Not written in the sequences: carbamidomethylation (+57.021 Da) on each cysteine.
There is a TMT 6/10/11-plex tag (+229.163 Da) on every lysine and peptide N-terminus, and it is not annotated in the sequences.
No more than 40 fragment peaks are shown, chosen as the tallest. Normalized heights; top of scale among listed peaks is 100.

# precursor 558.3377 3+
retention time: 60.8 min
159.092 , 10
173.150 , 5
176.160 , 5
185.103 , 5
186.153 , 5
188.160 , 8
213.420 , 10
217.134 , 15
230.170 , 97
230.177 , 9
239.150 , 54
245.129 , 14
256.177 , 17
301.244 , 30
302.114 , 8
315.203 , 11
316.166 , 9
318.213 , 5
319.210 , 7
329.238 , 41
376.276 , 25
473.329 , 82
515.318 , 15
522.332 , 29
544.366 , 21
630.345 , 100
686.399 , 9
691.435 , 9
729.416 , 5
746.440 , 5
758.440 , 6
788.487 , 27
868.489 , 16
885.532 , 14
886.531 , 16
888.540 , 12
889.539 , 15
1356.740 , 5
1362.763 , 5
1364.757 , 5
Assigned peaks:
ion	m/z
y1 +K	376.276
y2 +P	473.329
y3 +A	544.366
y4 +F	691.435
y5 +P	788.487
y7²⁺ +VR	522.332
b1 +V	329.238
b2 +W	515.318
b3 +D	630.345
b4 +V	729.416
b5-NH3	868.489
a1	301.244
int(PF-CO)	217.134
int(PF)	245.129
int(VR)	256.177
int(WD)	302.114
int(PFA)	316.166
W immonium	159.092
cleaved tag	230.170
Call: VWDVRPFAPK
Assignment confidence: 0.99
Modified residues: only the fixed ones
Chemical formula: C75[13C]8H127N17[15N]2O17
Precursor mass error: +2.8 ppm
Matched intensity: 73%
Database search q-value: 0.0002
Species: Mus musculus
Precursor neutral mass: 1671.991 Da

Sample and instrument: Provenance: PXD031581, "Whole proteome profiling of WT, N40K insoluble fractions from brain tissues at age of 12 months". Biological source: Mus musculus. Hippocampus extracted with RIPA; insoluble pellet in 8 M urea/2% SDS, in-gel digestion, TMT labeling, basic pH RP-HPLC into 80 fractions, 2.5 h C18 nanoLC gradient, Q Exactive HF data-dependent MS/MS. enzyme=trypsin. Fragmentation by HCD; spectra measured on Q Exactive HF.